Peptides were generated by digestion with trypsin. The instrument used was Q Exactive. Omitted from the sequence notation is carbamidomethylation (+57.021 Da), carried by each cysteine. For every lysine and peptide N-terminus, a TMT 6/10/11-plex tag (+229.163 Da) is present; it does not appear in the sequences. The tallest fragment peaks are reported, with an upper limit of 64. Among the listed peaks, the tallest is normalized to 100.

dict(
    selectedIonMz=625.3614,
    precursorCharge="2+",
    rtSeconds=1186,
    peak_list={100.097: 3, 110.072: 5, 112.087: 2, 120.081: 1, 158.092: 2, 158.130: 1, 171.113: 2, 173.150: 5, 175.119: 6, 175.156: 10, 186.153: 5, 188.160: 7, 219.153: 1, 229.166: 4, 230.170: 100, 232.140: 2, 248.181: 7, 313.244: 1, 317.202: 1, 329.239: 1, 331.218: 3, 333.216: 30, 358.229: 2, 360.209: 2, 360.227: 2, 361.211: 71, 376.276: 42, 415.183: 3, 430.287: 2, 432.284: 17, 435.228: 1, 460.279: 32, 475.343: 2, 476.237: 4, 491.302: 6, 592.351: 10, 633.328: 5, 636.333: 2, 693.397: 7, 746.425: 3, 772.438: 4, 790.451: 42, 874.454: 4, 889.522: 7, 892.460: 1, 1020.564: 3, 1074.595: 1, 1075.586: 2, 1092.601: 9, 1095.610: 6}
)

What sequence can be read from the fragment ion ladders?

The neutral mass of the precursor (m/z 625.3614, 2+) is 1248.708 Da.

y series from the C-terminal end, starting value H2O + H+ (19.018):
y1 376.276: +357.258 = K(+229.16)
y2 491.302: +115.026 = D
y3 592.351: +101.049 = T
y4 693.397: +101.046 = T
y5 790.451: +97.054 = P
y6 889.522: +99.071 = V
Intact peptide (MH+) less the final y ion: 360.19 = M with the terminal +229.16

Stepping through the b ions from the N-terminus, beginning from a proton (1.007):
b1 361.211: +360.204 = M with the terminal +229.16
b2 460.279: +99.068 = V
b ion 874.454: +414.175 = unidentified residues
Interval from the last b ion to the full peptide (MH+ less H2O): 357.25 = K(+229.16)

Sequence matched: MVPTTDK (theoretical mass 1248.715 Da).

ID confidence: 99%
Labelled peaks:
mz,ion
230.17,tag ion
333.22,a1
361.21,b1
376.28,y1
415.18,int(PTTD)
432.28,a2
460.28,b2
491.30,y2
592.35,y3
693.40,y4
772.44,y5-H2O
790.45,y5
874.45,b6
889.52,y6